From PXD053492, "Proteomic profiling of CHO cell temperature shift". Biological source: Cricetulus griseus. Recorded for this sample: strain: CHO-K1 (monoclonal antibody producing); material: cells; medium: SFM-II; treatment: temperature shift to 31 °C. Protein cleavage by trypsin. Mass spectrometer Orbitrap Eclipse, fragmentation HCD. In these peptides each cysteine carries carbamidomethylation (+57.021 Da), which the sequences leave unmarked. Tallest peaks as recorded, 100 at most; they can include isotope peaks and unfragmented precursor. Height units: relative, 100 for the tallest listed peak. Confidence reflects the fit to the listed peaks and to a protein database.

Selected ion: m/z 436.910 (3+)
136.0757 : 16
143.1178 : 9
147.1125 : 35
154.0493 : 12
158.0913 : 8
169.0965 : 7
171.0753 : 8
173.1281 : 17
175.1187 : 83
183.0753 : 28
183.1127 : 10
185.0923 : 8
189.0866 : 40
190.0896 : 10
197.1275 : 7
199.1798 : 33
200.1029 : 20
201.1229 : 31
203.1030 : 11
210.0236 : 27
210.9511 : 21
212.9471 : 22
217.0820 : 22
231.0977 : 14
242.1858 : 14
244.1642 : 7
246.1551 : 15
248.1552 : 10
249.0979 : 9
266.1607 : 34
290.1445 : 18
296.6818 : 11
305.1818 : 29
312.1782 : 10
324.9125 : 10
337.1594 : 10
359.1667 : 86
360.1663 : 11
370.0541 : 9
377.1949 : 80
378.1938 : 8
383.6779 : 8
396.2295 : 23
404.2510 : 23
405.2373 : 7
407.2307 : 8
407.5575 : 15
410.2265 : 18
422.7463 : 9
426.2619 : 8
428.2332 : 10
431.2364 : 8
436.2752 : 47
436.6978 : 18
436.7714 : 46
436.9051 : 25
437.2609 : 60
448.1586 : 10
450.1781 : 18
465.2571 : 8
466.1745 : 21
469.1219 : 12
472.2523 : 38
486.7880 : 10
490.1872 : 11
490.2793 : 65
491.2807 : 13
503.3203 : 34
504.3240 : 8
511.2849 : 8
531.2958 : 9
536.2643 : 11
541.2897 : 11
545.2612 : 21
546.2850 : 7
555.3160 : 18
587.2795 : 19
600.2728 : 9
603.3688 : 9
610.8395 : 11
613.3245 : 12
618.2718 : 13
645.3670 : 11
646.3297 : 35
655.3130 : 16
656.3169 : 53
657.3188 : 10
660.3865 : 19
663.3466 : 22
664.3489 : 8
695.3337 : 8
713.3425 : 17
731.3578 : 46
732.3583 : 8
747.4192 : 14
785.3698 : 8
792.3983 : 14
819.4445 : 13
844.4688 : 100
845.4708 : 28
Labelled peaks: {"844.4688": "y(8)", "175.1187": "y(1)", "377.1949": "y(3)", "490.2793": "y(4)", "437.2609": "a(4)", "845.4708": "y(8) isotope", "183.0753": "b(2)-NH3", "200.1029": "b(2)", "660.3865": "y(6)", "410.2265": "b(8)++", "555.3160": "y(10)++", "246.1551": "y(2)", "747.4192": "y(7)", "819.4445": "b(8)", "491.2807": "y(4) isotope", "610.8395": "y(11)-NH3++", "486.7880": "y(9)++", "337.1594": "b(3)", "603.3688": "y(5)", "465.2571": "b(4)", "158.0913": "y(1)-NH3", "431.2364": "precursor-NH3+++"}
Candidate: AQHKPSGLIMAR, probability 0.99
Explained intensity: 31%
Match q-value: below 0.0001
From protein: Dual specificity mitogen-activated protein kinase kinase 2 (Map2k2, A0A8C2M187)
Position in protein: 89-100
Precursor neutral mass: 1307.708 Da